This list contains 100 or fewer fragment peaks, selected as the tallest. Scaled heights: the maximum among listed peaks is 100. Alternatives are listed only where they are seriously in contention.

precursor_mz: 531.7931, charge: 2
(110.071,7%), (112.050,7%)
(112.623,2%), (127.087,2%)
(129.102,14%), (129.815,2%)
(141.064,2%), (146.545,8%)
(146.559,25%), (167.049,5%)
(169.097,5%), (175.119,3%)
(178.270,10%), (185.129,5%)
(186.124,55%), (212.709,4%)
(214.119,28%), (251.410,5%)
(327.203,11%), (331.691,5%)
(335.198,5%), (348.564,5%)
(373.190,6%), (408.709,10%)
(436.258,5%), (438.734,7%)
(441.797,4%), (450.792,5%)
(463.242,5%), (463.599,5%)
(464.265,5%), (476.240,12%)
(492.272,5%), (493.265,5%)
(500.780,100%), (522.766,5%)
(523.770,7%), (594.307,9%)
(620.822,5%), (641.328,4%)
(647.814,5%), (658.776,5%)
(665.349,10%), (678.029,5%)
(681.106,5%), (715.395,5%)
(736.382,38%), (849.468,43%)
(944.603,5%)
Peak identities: 335.198 (y3), 493.265 (y5), 594.307 (y6), 665.349 (y7), 736.382 (y8), 849.468 (y9), 214.119 (b2), 327.203 (b3), 129.102 (y1-18), 476.240 (y5-17), 186.124 (a2), 185.129 (int(IA))
Possible identities:
1. NVIAATGTTSK (0.99)
Modified residues: none
Chemical formula: C44H79N13O17
Theoretical neutral mass: 1061.5717 Da
Precursor error: -0.0 ppm
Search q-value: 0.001
Protein match: RNA polymerase II-associated protein 3 (RPAP3, Q9H6T3)
Organism: Homo sapiens
Neutral mass: 1061.572 Da
Order taken from the database: N1-V2, G7-T8, T9-K11

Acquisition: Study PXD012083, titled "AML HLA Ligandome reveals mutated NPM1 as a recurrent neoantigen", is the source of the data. Species sampled: Homo sapiens. Experimental condition: clinical group: acute myeloid leukemia; extract: HLA-bound peptides (immunoprecipitation). Prep note: protease digestion skipped. Precursor fragmentation: HCD.